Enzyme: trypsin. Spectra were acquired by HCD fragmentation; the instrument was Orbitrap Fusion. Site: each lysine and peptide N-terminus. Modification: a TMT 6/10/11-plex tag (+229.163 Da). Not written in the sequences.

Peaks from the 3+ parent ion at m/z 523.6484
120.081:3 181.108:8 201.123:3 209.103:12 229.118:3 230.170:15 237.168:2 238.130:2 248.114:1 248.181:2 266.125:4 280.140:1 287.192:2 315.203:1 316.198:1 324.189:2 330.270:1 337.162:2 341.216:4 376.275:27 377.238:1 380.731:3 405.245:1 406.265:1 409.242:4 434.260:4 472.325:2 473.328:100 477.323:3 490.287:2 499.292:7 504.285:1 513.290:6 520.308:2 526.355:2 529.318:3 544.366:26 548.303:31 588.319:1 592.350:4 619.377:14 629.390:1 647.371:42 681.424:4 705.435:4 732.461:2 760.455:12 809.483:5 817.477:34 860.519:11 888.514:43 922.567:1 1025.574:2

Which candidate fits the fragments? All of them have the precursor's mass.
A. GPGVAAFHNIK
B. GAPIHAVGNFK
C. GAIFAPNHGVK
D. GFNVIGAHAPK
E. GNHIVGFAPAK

Option D.

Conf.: secure, 99%
Fragment matches: 120.081 is imm. F, 181.108 is int(AH-CO), 209.103 is int(AH), 230.170 is cleaved tag, 237.168 is y2²⁺, 266.125 is int(GAH), 280.140 is int(AHA), 287.192 is b1, 337.162 is int(GAHA), 341.216 is y4²⁺, 376.275 is y1, 405.245 is y6²⁺, 406.265 is a2, 434.260 is b2, 473.328 is y2, 504.285 is b8-H2O²⁺, 513.290 is b8²⁺, 520.308 is a3, 526.355 is y3-H2O, 544.366 is y3, 548.303 is b3, 619.377 is a4, 647.371 is b4, 681.424 is y4, 732.461 is a5, 760.455 is b5, 809.483 is y6, 817.477 is b6, 860.519 is a7, 888.514 is b7, 922.567 is y7, 1025.574 is b8